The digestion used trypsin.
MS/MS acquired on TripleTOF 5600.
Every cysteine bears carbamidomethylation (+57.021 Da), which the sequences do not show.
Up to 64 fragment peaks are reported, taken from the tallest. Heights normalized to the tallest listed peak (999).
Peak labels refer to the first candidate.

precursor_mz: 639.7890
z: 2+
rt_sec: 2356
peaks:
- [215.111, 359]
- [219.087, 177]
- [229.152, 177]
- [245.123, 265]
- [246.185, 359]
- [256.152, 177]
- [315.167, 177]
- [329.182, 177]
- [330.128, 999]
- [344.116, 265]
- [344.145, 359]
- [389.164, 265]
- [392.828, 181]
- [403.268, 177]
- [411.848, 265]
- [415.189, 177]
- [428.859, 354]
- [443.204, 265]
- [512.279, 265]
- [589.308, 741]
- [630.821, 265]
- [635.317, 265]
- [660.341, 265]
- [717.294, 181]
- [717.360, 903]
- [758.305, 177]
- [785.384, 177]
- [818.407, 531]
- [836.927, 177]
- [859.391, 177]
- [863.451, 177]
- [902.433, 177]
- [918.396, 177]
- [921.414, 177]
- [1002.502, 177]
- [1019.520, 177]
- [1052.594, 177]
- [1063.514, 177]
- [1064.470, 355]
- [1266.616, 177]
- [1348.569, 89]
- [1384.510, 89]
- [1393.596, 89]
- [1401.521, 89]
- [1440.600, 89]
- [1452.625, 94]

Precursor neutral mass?
Taking the proton mass 1.00728 off the m/z and then multiplying by 2 gives 1277.563 Da.

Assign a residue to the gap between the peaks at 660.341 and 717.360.
They sit 57.019 apart, and that matches glycine (G) (residue mass 57.021).

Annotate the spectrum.
229.152,y2-NH3
246.185,y2
330.128,b3
589.308,y5
660.341,y6
717.360,y7
818.407,y8
1064.470,y10

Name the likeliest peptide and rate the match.
* VDDMTGAPMDVK (prob. 99%)

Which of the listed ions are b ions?
b3.